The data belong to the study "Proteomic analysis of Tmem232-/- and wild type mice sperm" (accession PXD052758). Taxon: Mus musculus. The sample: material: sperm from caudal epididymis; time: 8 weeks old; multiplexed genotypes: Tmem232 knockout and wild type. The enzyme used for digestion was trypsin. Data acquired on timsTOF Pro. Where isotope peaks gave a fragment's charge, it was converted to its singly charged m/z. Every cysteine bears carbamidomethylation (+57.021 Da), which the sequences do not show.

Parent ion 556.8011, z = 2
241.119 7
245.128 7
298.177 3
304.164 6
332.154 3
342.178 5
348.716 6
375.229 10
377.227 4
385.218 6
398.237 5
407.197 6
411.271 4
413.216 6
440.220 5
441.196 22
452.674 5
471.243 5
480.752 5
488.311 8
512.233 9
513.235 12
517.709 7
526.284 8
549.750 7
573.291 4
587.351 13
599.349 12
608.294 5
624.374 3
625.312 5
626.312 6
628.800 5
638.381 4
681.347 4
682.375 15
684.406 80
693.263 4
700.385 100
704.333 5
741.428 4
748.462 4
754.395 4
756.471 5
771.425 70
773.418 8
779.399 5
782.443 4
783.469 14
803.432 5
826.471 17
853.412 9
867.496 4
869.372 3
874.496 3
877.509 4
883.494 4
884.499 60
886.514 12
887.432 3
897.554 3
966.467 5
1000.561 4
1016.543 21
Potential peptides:
1. PMIAPDLDLK (high, 99%)
Precursor mass error: -6.4 ppm
Bond coverage: 6 of 9
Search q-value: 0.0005
Source protein: SEC23-interacting protein (Sec23ip, Q6NZC7)
Precursor neutral mass: 1111.588 Da
Peptide ends: one end was not made by the enzyme
Order not fixed by the main ion series: P1-M2, P5-D6, L9-K10
Interpreted peaks: 342.178 -> b3, 375.229 -> y3, 413.216 -> b4, 441.196 -> int PDLD, 488.311 -> y4, 625.312 -> b6, 682.375 -> y6-H2O, 700.385 -> y6, 754.395 -> y7-NH3, 771.425 -> y7, 853.412 -> b8, 867.496 -> y8-NH3, 884.499 -> y8